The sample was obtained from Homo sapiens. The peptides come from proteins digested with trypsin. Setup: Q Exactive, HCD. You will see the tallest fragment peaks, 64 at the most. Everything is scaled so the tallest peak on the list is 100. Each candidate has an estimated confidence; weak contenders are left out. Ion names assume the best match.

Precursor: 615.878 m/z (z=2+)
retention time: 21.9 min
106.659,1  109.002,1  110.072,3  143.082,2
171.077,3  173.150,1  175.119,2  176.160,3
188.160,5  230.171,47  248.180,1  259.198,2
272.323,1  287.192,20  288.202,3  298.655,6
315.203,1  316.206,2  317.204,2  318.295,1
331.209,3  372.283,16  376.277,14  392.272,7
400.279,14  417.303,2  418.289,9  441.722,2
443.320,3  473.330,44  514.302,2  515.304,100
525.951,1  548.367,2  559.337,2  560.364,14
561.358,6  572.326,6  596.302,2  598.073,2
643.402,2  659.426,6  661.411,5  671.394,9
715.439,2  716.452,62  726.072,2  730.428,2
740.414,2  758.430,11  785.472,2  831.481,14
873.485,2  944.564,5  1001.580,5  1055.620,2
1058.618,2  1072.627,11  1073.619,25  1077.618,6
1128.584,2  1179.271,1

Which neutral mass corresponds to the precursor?
In daltons, 1229.741, from (m/z − 1.00728) × 2.

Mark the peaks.
y1 376.277 | y2 473.330 | y3 560.364 | y4 659.426 | y5 716.452 | y6 831.481 | y7 944.564 | b1 287.192 | b2 400.279 | b3 515.304 | b4 572.326 | b5 671.394 | b6 758.430 | b6-H2O 740.414 | a1 259.198 | a2 372.283 | a5 643.402 | a6 730.428 | intact tag 230.171

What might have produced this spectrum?
1. [TMT6plex]-GIN[Deamidated]GVSPK[TMT6plex] (99%)

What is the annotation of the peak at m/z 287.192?
The ion at m/z 287.192 is b1, corresponding to the first residue (G), charge 1+.

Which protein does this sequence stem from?
Large ribosomal subunit protein uL30 (RPL7, P18124), residues 97 to 104.